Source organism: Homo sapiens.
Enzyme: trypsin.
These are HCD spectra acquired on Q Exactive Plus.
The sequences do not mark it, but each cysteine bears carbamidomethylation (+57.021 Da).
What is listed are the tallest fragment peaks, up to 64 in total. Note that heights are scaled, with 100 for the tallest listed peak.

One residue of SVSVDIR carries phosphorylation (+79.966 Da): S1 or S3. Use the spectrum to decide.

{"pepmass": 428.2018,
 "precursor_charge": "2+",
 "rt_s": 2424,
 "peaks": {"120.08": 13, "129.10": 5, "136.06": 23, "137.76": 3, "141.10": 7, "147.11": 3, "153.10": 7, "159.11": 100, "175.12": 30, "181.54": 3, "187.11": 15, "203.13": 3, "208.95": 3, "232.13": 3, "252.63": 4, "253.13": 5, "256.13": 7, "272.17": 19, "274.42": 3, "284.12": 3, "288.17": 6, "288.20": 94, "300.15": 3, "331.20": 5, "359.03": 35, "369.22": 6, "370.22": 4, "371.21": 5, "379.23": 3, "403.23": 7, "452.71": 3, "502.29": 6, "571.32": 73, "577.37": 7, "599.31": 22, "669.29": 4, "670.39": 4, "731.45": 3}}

The modification must be on S3, not on S1, to fit b2 at 187.11 and y5 at 669.29. The answer is S3, corresponding to SVS(+79.97)VDIR.

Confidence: near certain
Ions assigned: 159.11 [a2], 175.12 [y1], 187.11 [b2], 256.13 [b3-H3PO4], 288.20 [y2], 403.23 [y3], 502.29 [y4], 571.32 [y5-H3PO4], 669.29 [y5], 670.39 [y6-H3PO4]